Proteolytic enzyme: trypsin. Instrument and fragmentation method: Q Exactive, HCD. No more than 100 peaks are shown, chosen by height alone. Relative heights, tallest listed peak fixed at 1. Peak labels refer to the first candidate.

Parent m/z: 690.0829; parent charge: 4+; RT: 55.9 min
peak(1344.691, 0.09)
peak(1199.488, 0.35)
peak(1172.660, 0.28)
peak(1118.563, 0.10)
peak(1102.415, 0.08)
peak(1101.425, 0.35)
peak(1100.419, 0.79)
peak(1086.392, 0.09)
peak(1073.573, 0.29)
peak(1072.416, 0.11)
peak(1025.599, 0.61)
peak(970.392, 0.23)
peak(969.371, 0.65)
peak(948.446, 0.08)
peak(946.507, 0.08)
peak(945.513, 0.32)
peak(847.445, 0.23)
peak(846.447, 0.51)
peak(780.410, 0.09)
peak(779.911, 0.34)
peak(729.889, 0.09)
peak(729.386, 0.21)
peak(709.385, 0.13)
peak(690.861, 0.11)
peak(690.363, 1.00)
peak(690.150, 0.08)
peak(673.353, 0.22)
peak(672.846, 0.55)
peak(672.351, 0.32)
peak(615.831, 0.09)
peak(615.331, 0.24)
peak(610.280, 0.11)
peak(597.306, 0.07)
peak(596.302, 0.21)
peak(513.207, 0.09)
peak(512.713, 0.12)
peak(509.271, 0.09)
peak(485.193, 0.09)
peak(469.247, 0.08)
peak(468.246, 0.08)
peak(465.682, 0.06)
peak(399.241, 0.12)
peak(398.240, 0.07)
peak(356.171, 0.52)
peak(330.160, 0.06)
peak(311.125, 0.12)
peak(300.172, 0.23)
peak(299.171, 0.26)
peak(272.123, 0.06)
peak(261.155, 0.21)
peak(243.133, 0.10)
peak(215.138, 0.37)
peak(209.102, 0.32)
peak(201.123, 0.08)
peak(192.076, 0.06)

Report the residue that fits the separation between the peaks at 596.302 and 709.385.
It works out to 113.083, which fits leucine or isoleucine (L/I) (residue mass 113.084).

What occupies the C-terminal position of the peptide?
K (lysine).

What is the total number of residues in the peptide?
Length: 24 residues.

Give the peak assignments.
b(9) (1100.419); b(8) (969.371); y(12)^2 (672.846); y(7) (846.447); a(2) (215.138); b(10) (1199.488); b(9) M+1 (1101.425); y(14)^2 (779.911); y(8) (945.513); y(9) (1073.573); y(11)^2 (615.331); y(7) M+1 (847.445); y(12)^2 M+1 (673.353); y(5) (596.302); y(13)^2 (729.386); y(2) (261.155); y(6) (709.385); b(5) (610.280); a(9) (1072.416); b(2) (243.133); y(14)^2 M+1 (780.410); y(12) (1344.691); y(11)^2 M+1 (615.831); y(13)^2 M+1 (729.889); b(8)^2 (485.193); y(4) (509.271); internal VT (201.123); y(5) M+1 (597.306); internal DGV (272.123)

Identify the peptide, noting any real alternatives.
IEETHEDDMVTIDGVQVHLSTFNK (almost certain)